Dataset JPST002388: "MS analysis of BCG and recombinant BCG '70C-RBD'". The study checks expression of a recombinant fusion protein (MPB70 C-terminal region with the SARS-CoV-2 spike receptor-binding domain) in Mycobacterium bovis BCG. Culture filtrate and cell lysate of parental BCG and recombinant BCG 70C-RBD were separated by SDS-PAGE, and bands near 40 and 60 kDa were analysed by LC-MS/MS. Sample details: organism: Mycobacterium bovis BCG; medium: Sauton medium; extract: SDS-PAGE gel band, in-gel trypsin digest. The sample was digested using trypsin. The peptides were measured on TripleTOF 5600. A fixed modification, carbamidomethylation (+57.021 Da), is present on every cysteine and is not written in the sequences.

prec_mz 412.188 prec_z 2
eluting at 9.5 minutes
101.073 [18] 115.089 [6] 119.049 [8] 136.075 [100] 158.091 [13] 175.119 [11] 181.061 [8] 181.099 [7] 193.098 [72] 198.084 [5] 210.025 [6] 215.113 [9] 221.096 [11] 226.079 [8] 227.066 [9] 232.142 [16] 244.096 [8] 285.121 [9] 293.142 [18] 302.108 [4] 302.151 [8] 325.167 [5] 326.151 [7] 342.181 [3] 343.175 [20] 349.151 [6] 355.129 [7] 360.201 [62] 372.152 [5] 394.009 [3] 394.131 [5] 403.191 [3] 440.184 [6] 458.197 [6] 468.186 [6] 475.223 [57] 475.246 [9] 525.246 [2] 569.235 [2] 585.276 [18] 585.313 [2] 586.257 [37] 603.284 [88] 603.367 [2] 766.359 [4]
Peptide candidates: {"GYQDQGR": 0.99}
Modified residues: none; Molecular formula: C33H50N12O13; Share of listed intensity explained: 82%; Order not fixed by the main ion series: none
Ion assignments: 175.119: y1, 232.142: y2, 360.201: y3, 475.223: y4, 603.284: y5, 302.151: y5²⁺, 766.359: y6, 221.096: b2, 349.151: b3, 158.091: y1-NH3, 215.113: y2-NH3, 343.175: y3-NH3, 458.197: y4-NH3, 585.276: y5-H2O, 586.257: y5-NH3, 293.142: y5-H2O²⁺, 193.098: a2, 403.191: prec-H2O²⁺, 244.096: QD internal, 372.152: QDQ internal, 101.073: Q immonium, 136.075: Y immonium